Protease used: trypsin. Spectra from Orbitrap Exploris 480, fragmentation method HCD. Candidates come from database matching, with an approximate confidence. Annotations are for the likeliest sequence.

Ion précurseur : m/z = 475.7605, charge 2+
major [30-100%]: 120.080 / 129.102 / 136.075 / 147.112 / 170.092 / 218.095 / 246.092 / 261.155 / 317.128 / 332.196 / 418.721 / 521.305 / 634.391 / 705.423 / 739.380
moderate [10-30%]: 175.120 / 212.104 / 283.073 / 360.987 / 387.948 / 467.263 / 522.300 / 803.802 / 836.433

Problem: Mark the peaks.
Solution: y1 +K = 147.11 | y2 +N = 261.16 | y4 +FI = 521.31 | y5 +I = 634.39 | y6 +A = 705.42 | b2 +NM = 246.09 | b3 +A = 317.13 | y1-H2O = 129.10 | a2 = 218.10 | int. AIF = 332.20 | imm F = 120.08

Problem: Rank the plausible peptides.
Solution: NMAIFINK
P(correct): 99%

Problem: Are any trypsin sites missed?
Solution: None.

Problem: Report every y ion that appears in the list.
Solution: y1, y2, y4, y5 and y6.